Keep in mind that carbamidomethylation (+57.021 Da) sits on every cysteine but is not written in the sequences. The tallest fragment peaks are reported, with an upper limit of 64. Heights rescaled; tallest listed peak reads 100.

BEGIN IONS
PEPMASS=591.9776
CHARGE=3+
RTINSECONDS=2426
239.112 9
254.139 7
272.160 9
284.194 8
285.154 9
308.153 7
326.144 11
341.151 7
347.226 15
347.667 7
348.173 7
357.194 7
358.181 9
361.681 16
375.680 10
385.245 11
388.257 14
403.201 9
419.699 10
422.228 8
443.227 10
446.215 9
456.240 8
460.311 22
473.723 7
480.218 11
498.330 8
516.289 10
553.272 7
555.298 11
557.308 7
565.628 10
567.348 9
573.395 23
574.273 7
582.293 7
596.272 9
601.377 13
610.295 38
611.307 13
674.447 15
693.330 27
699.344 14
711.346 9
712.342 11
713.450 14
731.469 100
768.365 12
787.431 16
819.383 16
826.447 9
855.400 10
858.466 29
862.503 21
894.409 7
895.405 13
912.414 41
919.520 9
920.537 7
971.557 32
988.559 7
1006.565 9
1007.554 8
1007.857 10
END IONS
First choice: THSLGGGTGSGMGTLLISK, probability 0.50; THSLGGGTGSGMGTLLLSK, probability 0.50
Mass alone cannot separate the I and L versions.
Observed mass: 1772.911 Da
Ions assigned for the first candidate: b2 at 239.112 | int(GTL) at 272.160 | int(LGGG) at 285.154 | b3 at 326.144 | y3 at 347.226 | b9-18^2 at 375.680 | int(GTLL) at 385.245 | int(MGTL) at 403.201 | y4 at 460.311 | b6 at 553.272 | y5 at 573.395 | b7 at 610.295 | y6 at 674.447 | b8-18 at 693.330 | b8 at 711.346 | y7-18 at 713.450 | y7 at 731.469 | b9 at 768.365 | b10 at 855.400 | y8 at 862.503 | b11-18 at 894.409 | b11 at 912.414 | y9 at 919.520 | y10-18 at 988.559 | y10 at 1006.565

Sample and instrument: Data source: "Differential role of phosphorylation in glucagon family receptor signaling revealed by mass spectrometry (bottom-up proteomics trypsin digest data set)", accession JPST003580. Biological source: Homo sapiens. Experimental condition: strain: FreeStyle 293-F; material: cells; treatment: vehicle (DMSO); time: 10 min. Digest: trypsin.